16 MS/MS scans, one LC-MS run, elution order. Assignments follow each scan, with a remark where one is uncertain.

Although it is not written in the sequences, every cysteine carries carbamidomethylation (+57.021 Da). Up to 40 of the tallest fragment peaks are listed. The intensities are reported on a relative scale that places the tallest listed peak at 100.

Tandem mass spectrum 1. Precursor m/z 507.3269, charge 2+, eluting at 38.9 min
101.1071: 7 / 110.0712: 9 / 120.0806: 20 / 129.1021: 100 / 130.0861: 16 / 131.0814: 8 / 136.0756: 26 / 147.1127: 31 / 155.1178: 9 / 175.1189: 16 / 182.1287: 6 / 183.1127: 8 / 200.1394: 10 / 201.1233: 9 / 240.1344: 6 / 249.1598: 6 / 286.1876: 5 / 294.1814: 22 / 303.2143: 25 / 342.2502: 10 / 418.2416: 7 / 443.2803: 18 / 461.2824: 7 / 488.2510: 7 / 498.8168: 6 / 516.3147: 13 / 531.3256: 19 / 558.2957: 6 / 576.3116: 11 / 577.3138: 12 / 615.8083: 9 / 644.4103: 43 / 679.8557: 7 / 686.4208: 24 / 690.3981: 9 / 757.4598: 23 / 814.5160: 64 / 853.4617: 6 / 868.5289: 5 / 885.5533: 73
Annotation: 147.1127 [y1], 303.2143 [y2], 418.2416 [y3], 531.3256 [y4], 644.4103 [y5], 814.5160 [y7], 885.5533 [y8], 443.2803 [y8²⁺], 200.1394 [b2], 129.1021 [y1-H2O], 130.0861 [y1-NH3], 286.1876 [y2-NH3], 868.5289 [y8-NH3], 182.1287 [b2-H2O], 183.1127 [b2-NH3], 240.1344 [b3-NH3], 101.1071 [a1], 498.8168 [parent-NH3²⁺]
Peptide matches: {"KAGILLDRK": 0.99}
Intensity explained: 62% | Backbone bonds with an ion: 7 of 8

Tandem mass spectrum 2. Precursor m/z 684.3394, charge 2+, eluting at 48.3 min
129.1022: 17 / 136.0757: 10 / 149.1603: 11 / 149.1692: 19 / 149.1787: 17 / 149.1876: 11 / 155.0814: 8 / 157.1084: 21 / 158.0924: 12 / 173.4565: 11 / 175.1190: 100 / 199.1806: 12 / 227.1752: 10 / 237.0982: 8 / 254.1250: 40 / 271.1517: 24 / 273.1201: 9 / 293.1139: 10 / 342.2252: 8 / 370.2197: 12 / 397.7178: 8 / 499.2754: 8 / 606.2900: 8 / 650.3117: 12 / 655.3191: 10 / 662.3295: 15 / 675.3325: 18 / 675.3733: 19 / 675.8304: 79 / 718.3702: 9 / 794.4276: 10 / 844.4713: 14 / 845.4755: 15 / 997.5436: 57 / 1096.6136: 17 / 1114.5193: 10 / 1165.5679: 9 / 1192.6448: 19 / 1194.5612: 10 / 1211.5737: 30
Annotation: 175.1190 [y1], 650.3117 [y6], 1114.5193 [y10], 1211.5737 [y11], 606.2900 [y11²⁺], 718.3702 [b6], 157.1084 [y1-H2O], 158.0924 [y1-NH3], 675.3325 [parent-H2O²⁺], 675.8304 [parent-NH3²⁺], 136.0757 [Y immonium]
Peptide matches: {"RPGMYIGTTSER": 0.90}
Intensity explained: 41% | Backbone bonds with an ion: 4 of 11

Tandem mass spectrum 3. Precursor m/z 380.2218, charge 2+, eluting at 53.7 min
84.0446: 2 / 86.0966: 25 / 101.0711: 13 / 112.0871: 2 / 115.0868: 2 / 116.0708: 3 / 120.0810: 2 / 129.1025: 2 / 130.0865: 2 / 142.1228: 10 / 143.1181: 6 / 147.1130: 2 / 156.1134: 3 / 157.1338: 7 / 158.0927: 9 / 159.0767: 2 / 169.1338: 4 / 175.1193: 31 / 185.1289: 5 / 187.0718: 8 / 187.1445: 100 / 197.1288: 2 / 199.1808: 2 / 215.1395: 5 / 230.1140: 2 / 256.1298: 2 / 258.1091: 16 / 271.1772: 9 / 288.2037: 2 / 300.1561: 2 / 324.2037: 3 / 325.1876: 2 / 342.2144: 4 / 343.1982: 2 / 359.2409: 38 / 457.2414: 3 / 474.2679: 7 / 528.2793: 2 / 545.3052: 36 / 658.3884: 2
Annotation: 175.1193 [y1], 288.2037 [y2], 359.2409 [y3], 474.2679 [y4], 545.3052 [y5], 658.3884 [y6], 215.1395 [b2], 158.0927 [y1-NH3], 271.1772 [y2-NH3], 342.2144 [y3-NH3], 457.2414 [y4-NH3], 528.2793 [y5-NH3], 197.1288 [b2-H2O], 187.1445 [a2], 157.1338 [int IA-CO], 159.0767 [int AD-CO], 185.1289 [int IA], 187.0718 [int AD], 258.1091 [int ADA], 300.1561 [int IAD], 86.0966 [L/I immonium], 112.0871 [R-NH3 immonium]
Peptide matches: {"TIADALR": 0.99}
Intensity explained: 84% | Backbone bonds with an ion: 6 of 6

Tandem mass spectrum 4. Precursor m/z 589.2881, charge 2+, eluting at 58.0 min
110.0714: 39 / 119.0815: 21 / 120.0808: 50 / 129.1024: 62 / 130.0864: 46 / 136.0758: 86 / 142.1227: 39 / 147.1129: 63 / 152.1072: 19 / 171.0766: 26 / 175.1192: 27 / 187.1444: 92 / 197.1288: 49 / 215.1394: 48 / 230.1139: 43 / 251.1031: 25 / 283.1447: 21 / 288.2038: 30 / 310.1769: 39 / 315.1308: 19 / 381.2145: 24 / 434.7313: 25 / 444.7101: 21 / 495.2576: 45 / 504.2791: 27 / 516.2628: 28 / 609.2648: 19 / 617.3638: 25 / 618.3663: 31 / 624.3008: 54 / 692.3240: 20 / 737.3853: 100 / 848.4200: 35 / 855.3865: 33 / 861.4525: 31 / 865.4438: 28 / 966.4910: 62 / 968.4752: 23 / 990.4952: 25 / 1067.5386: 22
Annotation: 175.1192 [y1], 288.2038 [y2], 504.2791 [y4], 617.3638 [y5], 171.0766 [b2-H2O]
Peptide matches: {"STENELSEIR": 0.90}
Intensity explained: 9% | Backbone bonds with an ion: 4 of 9

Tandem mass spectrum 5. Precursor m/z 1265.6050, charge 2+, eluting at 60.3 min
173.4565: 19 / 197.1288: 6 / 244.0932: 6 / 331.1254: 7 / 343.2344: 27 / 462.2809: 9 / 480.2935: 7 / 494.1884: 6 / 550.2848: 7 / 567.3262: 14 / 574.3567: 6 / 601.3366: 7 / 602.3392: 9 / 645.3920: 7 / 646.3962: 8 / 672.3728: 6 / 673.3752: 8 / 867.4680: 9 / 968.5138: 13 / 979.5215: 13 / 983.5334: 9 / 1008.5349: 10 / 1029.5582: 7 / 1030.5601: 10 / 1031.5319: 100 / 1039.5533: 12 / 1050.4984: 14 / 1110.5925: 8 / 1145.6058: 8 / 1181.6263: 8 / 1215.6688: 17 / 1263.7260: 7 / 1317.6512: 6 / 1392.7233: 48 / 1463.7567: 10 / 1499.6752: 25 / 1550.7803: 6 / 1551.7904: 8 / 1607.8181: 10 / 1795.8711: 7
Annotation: 343.2344 [y3], 480.2935 [y4], 567.3262 [y5], 867.4680 [y8], 968.5138 [y9], 1039.5533 [y10], 1110.5925 [y11], 1181.6263 [y12], 1392.7233 [y14], 1463.7567 [y15], 1550.7803 [y16], 1607.8181 [y17], 1795.8711 [y19], 462.2809 [y4-H2O], 331.1254 [int SNE], 494.1884 [int YSNE], 1551.7904 [y16 13C]
Peptide matches: {"GLYSNEAGMGSAPNAAATSNVSHPVK": 0.99}
Intensity explained: 40% | Backbone bonds with an ion: 13 of 25

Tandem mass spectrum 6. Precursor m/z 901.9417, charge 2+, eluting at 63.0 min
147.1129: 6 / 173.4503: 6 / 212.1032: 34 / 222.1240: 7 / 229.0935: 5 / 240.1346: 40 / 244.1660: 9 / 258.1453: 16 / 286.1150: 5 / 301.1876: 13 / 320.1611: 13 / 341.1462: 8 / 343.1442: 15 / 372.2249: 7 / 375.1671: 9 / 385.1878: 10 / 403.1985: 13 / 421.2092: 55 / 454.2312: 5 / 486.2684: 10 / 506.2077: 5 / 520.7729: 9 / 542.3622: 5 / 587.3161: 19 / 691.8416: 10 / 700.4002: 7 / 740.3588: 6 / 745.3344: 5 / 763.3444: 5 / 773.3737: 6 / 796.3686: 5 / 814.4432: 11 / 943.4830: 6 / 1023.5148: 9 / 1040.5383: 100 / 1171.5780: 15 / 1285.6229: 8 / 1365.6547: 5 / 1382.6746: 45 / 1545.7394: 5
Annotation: 147.1129 [y1], 244.1660 [y2], 301.1876 [y3], 372.2249 [y4], 486.2684 [y5], 587.3161 [y6], 700.4002 [y7], 814.4432 [y8], 943.4830 [y9], 1040.5383 [y10], 520.7729 [y10²⁺], 1171.5780 [y11], 1285.6229 [y12], 1382.6746 [y13], 691.8416 [y13²⁺], 1545.7394 [y14], 773.3737 [y14²⁺], 258.1453 [b2], 421.2092 [b3], 763.3444 [b6], 1023.5148 [y10-NH3], 1365.6547 [y13-NH3], 240.1346 [b2-H2O], 403.1985 [b3-H2O], 745.3344 [b6-H2O], 212.1032 [int PN], 341.1462 [int PEN], 343.1442 [int PNM], 375.1671 [int YPN], 454.2312 [int PENI], 506.2077 [int YPNM]
Peptide matches: {"EKYPNMPENITNAGPK": 0.99}
Intensity explained: 90% | Backbone bonds with an ion: 14 of 15

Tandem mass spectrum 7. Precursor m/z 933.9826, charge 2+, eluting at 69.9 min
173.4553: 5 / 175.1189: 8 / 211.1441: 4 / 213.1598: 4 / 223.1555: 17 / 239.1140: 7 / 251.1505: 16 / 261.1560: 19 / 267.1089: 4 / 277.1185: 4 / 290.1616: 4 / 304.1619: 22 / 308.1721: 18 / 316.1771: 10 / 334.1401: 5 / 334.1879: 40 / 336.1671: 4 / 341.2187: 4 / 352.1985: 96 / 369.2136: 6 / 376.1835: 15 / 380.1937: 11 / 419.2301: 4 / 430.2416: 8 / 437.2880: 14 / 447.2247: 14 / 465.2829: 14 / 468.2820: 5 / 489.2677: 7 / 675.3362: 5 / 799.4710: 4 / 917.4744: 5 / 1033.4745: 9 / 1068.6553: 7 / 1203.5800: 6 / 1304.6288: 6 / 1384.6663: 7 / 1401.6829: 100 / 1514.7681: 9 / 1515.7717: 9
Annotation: 175.1189 [y1], 304.1619 [y2], 1033.4745 [y8], 1203.5800 [y10], 1304.6288 [y11], 1401.6829 [y12], 1514.7681 [y13], 352.1985 [b3], 465.2829 [b4], 1384.6663 [y12-NH3], 334.1879 [b3-H2O], 437.2880 [a4], 211.1441 [int LP], 213.1598 [int IV], 223.1555 [int HL-CO], 239.1140 [int TH], 251.1505 [int HL], 369.2136 [int LPTG], 468.2820 [int PTGIV], 1515.7717 [y13 13C]
Peptide matches: {"ITHLPTGIVVQCQDER as its M+1 isotope": 0.90}
Intensity explained: 72% | Backbone bonds with an ion: 7 of 15

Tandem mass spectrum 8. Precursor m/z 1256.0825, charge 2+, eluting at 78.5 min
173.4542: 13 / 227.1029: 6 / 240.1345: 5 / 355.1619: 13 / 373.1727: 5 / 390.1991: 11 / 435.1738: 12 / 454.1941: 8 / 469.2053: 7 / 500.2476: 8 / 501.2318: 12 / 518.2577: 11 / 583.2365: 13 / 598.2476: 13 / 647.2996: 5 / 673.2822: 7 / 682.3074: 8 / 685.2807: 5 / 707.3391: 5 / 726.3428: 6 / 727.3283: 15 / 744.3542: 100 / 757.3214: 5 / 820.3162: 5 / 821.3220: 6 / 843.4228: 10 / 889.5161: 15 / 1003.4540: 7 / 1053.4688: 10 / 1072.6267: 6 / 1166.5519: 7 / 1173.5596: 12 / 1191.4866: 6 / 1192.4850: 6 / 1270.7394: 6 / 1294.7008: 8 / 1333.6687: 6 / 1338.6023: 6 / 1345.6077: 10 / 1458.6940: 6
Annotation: 390.1991 [y3], 518.2577 [y4], 647.2996 [y5], 744.3542 [y6], 843.4228 [y7], 1003.4540 [y8], 1173.5596 [y10], 1345.6077 [y12], 1458.6940 [y13], 707.3391 [b6], 1053.4688 [b9], 1166.5519 [b10], 1338.6023 [b12], 373.1727 [y3-NH3], 500.2476 [y4-H2O], 501.2318 [y4-NH3], 726.3428 [y6-H2O], 727.3283 [y6-NH3], 240.1345 [b2-NH3], 227.1029 [int PE], 355.1619 [int PEQ], 469.2053 [int PEQN], 598.2476 [int PEQNE]
Peptide matches: {"KQEASYCSVLGDGLCVPEQNEK": 0.90}
Intensity explained: 69% | Backbone bonds with an ion: 10 of 21

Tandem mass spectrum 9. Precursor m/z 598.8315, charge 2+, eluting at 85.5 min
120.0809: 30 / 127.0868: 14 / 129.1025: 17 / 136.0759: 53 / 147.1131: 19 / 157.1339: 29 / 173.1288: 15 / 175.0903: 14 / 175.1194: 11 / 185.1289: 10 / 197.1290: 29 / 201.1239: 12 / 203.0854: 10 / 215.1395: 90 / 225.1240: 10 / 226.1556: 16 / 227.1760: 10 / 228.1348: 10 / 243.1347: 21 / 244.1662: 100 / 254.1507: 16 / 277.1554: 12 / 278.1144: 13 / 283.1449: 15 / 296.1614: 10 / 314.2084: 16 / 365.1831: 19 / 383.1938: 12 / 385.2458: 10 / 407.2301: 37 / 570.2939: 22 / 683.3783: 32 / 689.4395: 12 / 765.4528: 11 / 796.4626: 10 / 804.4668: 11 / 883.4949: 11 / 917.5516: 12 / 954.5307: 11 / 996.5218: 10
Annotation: 147.1131 [y1], 244.1662 [y2], 407.2301 [y3], 570.2939 [y4], 683.3783 [y5], 796.4626 [y6], 883.4949 [y7], 954.5307 [y8], 243.1347 [b2], 129.1025 [y1-H2O], 226.1556 [y2-H2O], 225.1240 [b2-H2O], 296.1614 [b3-H2O], 383.1938 [b4-H2O], 215.1395 [a2], 157.1339 [int LA-CO], 173.1288 [int SI-CO], 185.1289 [int LA], 201.1239 [int SI], 227.1760 [int II], 277.1554 [int IY], 314.2084 [int SII], 385.2458 [int LASI], 136.0759 [Y immonium]
Peptide matches: {"ELASIIYYPK": 0.99}
Intensity explained: 71% | Backbone bonds with an ion: 8 of 9

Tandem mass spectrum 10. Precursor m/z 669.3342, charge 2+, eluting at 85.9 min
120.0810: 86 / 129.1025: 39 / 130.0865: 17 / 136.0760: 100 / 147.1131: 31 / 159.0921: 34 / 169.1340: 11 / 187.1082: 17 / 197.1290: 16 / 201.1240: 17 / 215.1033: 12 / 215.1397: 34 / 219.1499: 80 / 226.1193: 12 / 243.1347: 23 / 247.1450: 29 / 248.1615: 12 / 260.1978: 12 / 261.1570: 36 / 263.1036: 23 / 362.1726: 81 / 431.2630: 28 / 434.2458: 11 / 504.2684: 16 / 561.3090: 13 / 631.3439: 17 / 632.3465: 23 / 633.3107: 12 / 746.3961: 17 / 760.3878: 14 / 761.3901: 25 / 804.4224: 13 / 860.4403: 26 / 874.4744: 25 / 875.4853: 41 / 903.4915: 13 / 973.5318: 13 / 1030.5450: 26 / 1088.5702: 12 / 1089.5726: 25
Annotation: 147.1131 [y1], 260.1978 [y2], 504.2684 [y4], 633.3107 [y5], 746.3961 [y6], 860.4403 [y7], 973.5318 [y8], 1030.5450 [y9], 129.1025 [y1-H2O], 130.0865 [y1-NH3], 136.0760 [Y immonium]
Peptide matches: {"SGYGLNLEDELK": 0.99}
Intensity explained: 28% | Backbone bonds with an ion: 8 of 11

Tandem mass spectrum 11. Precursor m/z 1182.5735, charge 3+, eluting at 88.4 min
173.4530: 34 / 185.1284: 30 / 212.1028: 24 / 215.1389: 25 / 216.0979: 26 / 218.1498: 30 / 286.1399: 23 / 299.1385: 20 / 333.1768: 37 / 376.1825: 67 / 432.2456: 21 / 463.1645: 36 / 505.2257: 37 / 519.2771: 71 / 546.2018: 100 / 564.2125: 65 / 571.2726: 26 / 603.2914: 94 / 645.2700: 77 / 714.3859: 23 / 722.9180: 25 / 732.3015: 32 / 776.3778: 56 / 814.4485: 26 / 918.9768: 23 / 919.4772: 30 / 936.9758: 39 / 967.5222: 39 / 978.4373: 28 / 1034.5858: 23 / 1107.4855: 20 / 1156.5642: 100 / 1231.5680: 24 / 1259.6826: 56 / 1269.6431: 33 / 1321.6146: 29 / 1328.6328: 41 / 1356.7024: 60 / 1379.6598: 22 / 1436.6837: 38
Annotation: 376.1825 [y4], 505.2257 [y5], 776.3778 [y8], 978.4373 [y10], 1107.4855 [y11], 1321.6146 [y13], 185.1284 [b2], 1269.6431 [b13]
Peptide matches: {"LASSTNVNTPNIGM(ox)YTDKSTITLESDGTIEGGDK": 0.60}

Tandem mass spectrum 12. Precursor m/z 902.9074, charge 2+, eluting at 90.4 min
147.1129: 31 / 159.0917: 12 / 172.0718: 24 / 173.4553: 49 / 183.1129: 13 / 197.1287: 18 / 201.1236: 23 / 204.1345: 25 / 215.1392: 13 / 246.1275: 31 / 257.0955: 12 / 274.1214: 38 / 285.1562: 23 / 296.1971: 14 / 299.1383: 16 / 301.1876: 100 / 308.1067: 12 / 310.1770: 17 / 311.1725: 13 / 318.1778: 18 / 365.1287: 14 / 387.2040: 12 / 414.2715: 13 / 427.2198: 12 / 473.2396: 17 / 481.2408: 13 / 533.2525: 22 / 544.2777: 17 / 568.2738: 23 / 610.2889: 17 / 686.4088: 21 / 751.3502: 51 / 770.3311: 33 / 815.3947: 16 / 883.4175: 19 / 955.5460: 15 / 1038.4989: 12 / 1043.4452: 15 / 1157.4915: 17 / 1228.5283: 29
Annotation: 147.1129 [y1], 204.1345 [y2], 318.1778 [y3], 481.2408 [y4], 568.2738 [y5], 770.3311 [y7], 883.4175 [y8], 1043.4452 [y9], 1157.4915 [y10], 1228.5283 [y11], 365.1287 [int GFC]
Peptide matches: {"VGFCIANCLSDSYNGK": 0.99}
Intensity explained: 27% | Backbone bonds with an ion: 10 of 15

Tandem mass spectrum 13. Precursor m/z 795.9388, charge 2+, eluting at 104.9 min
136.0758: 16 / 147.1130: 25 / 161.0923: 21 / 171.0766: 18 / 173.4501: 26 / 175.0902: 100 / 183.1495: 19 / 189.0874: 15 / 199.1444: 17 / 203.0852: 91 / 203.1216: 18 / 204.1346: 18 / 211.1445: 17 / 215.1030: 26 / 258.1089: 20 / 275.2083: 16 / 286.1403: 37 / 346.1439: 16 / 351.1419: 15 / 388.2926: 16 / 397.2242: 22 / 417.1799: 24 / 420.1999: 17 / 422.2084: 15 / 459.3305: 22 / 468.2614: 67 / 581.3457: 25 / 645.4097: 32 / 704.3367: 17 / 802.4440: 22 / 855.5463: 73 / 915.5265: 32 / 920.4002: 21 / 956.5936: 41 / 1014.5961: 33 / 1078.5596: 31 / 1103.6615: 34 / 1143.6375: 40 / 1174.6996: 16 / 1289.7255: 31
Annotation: 147.1130 [y1], 275.2083 [y2], 388.2926 [y3], 459.3305 [y4], 645.4097 [y5], 855.5463 [y7], 956.5936 [y8], 1103.6615 [y9], 1174.6996 [y10], 1289.7255 [y11], 203.0852 [b2], 417.1799 [b4], 175.0902 [a2], 183.1495 [int PI-CO], 211.1445 [int PI], 215.1030 [int VD], 286.1403 [int VDA], 346.1439 [int MVD], 397.2242 [int PIW], 468.2614 [int PIWA], 581.3457 [int PIWAL]
Peptide matches: {"AMVDAFTPIWALKK": 0.99}
Intensity explained: 64% | Backbone bonds with an ion: 11 of 13

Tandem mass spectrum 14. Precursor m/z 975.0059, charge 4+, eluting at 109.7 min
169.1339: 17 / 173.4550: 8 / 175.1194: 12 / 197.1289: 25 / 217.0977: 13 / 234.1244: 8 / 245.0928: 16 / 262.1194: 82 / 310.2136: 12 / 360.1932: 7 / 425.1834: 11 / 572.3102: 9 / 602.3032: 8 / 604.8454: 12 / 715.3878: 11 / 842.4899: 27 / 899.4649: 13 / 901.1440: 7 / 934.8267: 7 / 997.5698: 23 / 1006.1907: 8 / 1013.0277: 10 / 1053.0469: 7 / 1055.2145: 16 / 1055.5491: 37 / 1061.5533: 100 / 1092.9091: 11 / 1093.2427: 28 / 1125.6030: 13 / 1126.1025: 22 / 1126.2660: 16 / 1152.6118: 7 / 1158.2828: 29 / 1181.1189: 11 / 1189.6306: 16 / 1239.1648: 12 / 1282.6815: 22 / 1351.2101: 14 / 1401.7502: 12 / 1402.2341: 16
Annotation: 175.1194 [y1], 604.8454 [y9²⁺], 899.4649 [y16²⁺], 1013.0277 [y19²⁺], 1061.5533 [y20²⁺], 1125.6030 [y21²⁺], 1189.6306 [y22²⁺], 1239.1648 [y23²⁺], 1282.6815 [y24²⁺], 1351.2101 [y25²⁺], 901.1440 [y25³⁺], 934.8267 [y26³⁺], 1006.1907 [y28³⁺], 1055.2145 [y29³⁺], 1092.9091 [y30³⁺], 1158.2828 [y32³⁺], 262.1194 [b2], 425.1834 [b3], 1053.0469 [y20-NH3²⁺], 1181.1189 [y22-NH3²⁺], 245.0928 [b2-NH3], 234.1244 [a2], 169.1339 [int PV-CO], 197.1289 [int PV], 310.2136 [int PVI], 360.1932 [int YPV], 572.3102 [int PVIFD], 1055.5491 [y29³⁺ 13C], 1093.2427 [y30³⁺ 13C], 1126.1025 [y21²⁺ 13C]
Peptide matches: {"FNYPVIFDVTHSVQKPGGLGTATSGDREYVYPLLR": 0.90}
Intensity explained: 81% | Backbone bonds with an ion: 16 of 34

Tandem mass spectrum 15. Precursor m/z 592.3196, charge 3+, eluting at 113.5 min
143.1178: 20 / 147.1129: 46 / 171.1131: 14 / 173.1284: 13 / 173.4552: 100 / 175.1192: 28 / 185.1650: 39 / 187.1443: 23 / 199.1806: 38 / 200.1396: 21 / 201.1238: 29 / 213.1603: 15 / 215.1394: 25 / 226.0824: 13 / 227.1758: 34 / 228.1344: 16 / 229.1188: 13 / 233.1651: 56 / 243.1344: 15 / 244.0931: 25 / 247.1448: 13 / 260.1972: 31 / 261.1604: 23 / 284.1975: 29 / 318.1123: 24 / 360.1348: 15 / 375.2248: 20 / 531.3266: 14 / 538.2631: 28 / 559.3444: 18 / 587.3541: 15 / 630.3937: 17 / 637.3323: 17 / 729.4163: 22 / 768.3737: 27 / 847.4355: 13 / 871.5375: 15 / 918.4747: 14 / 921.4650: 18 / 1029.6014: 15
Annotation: 147.1129 [y1], 260.1972 [y2], 375.2248 [y3], 559.3444 [y5], 847.4355 [y7], 918.4747 [y8], 213.1603 [b2], 185.1650 [a2], 318.1123 [int GME], 360.1348 [int ACQ]
Peptide matches: {"VIGMELITACQAIDLK": 0.90}
Intensity explained: 24% | Backbone bonds with an ion: 7 of 15

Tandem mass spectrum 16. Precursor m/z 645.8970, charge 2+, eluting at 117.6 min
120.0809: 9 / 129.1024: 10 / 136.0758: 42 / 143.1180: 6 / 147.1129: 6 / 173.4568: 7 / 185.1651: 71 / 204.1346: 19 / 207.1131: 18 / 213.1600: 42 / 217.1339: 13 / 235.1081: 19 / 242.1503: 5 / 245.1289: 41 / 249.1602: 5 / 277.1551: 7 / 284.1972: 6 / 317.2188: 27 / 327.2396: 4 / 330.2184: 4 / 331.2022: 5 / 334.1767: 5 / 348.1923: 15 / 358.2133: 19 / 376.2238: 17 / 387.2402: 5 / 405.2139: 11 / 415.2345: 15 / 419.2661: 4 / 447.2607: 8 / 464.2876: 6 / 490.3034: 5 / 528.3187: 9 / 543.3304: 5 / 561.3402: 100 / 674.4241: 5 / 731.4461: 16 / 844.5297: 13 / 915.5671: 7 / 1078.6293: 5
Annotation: 147.1129 [y1], 204.1346 [y2], 317.2188 [y3], 464.2876 [y4], 561.3402 [y5], 674.4241 [y6], 731.4461 [y7], 844.5297 [y8], 915.5671 [y9], 1078.6293 [y10], 213.1600 [b2], 376.2238 [b3], 447.2607 [b4], 129.1024 [y1-H2O], 358.2133 [b3-H2O], 185.1651 [a2], 419.2661 [a4], 207.1131 [int YA-CO], 217.1339 [int PF-CO], 235.1081 [int YA], 242.1503 [int ALG], 245.1289 [int PF], 249.1602 [int IY-CO], 277.1551 [int IY], 284.1972 [int LGI], 348.1923 [int IYA], 405.2139 [int YALG], 415.2345 [int GIPF], 120.0809 [F immonium], 136.0758 [Y immonium]
Peptide matches: {"VIYALGIPFIGK": 0.99}
Intensity explained: 91% | Backbone bonds with an ion: 10 of 11

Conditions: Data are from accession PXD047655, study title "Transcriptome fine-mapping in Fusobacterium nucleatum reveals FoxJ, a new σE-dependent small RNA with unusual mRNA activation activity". The specimen is from Fusobacterium nucleatum subsp. nucleatum ATCC 23726. Recorded for this sample: strain: ATCC 23726; material: cells; genome: NZ_CP028109.1. The proteins underwent trypsin digestion. Spectra from Orbitrap Fusion, fragmentation method HCD.